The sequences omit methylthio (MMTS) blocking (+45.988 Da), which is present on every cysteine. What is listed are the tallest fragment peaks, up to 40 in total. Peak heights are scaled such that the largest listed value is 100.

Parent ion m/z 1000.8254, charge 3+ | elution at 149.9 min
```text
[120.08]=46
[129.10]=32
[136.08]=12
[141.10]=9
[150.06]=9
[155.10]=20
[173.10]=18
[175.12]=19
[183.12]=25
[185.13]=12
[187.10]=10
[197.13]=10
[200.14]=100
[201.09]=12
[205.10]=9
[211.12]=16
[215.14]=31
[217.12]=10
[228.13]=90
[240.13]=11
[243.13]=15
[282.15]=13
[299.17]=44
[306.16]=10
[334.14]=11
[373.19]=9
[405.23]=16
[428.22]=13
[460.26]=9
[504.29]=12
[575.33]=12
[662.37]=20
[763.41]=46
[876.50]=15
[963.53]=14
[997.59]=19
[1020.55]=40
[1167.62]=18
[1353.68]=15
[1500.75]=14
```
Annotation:
- 200.14: a2
- 228.13: b2
- 120.08: imm F
- 763.41: y7
- 299.17: b3
- 1020.55: y10
- 215.14: int(IT)
- 662.37: y6
- 175.12: y1
- 1167.62: y11
- 405.23: y3
- 1353.68: y13
- 876.50: y8
- 963.53: y9
- 1500.75: y14
- 428.22: b4
- 504.29: y4
- 575.33: y5
- 185.13: int(LA)
- 334.14: int(FGE)
- 306.16: y2
- 197.13: int(IT-H2O)
- 205.10: int(FG)
Candidate sequences:
  NLAESATDDELKNVFGEFGSITSAVVMR - 0.99
PTMs: none | Elemental formula: C129H206N34O46S | Calculated monoisotopic mass: 2999.4546 Da | Mass error: -0.1 ppm | Matched intensity: 71% | Backbone bonds with an ion: 16 of 27

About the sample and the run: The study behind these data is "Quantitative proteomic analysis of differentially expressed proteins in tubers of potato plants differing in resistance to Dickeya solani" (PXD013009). Organism of origin: Solanum tuberosum. Sample details: material: tuber tissue. Digestion was done with trypsin. Data were collected on Q Exactive.